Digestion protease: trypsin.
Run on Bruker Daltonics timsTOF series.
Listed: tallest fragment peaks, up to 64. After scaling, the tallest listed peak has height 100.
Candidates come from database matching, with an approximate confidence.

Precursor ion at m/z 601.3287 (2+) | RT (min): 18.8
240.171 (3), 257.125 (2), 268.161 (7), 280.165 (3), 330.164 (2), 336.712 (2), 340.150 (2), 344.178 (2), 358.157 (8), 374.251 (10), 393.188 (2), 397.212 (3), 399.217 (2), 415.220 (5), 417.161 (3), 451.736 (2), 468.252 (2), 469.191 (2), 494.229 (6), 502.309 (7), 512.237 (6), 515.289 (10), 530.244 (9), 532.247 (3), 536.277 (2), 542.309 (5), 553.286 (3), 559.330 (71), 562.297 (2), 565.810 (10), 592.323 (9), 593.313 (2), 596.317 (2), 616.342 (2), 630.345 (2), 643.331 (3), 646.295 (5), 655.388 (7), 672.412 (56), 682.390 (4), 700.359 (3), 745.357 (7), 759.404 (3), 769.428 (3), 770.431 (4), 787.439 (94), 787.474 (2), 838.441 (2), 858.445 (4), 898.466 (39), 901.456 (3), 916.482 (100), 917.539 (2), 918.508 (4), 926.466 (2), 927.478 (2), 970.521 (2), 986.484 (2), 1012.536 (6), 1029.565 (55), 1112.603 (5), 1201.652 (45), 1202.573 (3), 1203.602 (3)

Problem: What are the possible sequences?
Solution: ATLEDLGQAKR (confident)

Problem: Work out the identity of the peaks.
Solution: 374.251 -> y3, 502.309 -> y4, 559.330 -> y5, 280.165 -> y5²⁺, 672.412 -> y6, 336.712 -> y6²⁺, 787.439 -> y7, 916.482 -> y8, 1029.565 -> y9, 515.289 -> y9²⁺, 565.810 -> y10²⁺, 415.220 -> b4, 530.244 -> b5, 643.331 -> b6, 700.359 -> b7, 542.309 -> y5-NH3, 655.388 -> y6-NH3, 769.428 -> y7-H2O, 898.466 -> y8-H2O, 1012.536 -> y9-NH3, 1112.603 -> y10-H2O, 268.161 -> b3-H2O, 397.212 -> b4-H2O, 512.237 -> b5-H2O, 592.323 -> p-H2O²⁺, 1201.652 -> p, 257.125 -> GQA internal

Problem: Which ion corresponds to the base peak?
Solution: Peak m/z 916.482 -> y8: the last 8 residues (EDLGQAKR), charge 1+.